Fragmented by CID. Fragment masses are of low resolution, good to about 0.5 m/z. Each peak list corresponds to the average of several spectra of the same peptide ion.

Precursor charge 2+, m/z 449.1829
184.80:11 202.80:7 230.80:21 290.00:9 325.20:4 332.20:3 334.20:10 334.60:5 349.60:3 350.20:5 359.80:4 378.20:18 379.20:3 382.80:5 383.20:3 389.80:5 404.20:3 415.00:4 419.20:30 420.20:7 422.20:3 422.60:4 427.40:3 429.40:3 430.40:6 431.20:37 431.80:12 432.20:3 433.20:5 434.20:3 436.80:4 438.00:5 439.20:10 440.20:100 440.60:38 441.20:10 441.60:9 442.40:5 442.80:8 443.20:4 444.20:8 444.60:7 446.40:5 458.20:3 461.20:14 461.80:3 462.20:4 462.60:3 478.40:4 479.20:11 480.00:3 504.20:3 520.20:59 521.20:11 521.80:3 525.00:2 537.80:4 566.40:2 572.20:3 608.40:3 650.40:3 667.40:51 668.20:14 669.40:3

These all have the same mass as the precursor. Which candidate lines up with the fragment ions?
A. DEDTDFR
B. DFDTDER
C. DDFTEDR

Best fit: C

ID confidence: very likely
Peak annotations:
290.00 y2
334.20 y5 2+
350.20 a3
378.20 b3
379.20 b3 isotope
419.20 y3
420.20 y3 isotope
440.20 parent-H2O 2+
461.20 b4-H2O
479.20 b4
520.20 y4
521.20 y4 isotope
667.40 y5